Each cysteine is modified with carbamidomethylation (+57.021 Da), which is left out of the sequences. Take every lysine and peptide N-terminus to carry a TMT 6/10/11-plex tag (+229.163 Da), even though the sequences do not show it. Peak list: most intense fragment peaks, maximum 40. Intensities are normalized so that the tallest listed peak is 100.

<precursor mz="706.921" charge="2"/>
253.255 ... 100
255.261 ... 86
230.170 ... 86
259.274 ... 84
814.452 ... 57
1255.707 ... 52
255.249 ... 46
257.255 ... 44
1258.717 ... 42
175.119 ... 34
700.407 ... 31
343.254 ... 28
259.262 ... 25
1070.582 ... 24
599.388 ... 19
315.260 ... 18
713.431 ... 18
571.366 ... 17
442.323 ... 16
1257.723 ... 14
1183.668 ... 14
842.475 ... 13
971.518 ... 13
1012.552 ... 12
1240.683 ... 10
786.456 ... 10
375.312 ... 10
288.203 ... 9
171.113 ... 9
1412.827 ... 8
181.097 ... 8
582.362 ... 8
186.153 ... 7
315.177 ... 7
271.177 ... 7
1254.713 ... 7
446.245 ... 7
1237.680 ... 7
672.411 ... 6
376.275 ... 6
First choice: LVEENPTILR (99%)
PTMs: only the fixed ones | Molecular formula: C60[13C]4H110N15[15N]O19 | Cleavages seen: 8 of 9 | Measured neutral mass: 1411.827 Da | Residues the ladder does not order: P6-T7
Matched peaks:
mz,ion
175.119,y1
288.203,y2
599.388,y5
713.431,y6
842.475,y7
971.518,y8
1070.582,y9
343.254,b1
442.323,b2
571.366,b3
700.407,b4
814.452,b5
1012.552,b7
271.177,y2-NH3
582.362,y5-NH3
315.260,a1
672.411,a4
786.456,a5
1412.827,p
230.170,tag ion

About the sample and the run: Sample origin: Mytilus galloprovincialis. Sample conditions: run type: fraction series; material: hemocytes; tmt mix: 5 control and 5 Vibrio splendidus infected pools; fraction: high pH fraction 4. Proteins were digested with trypsin. Acquired on LTQ Orbitrap Elite.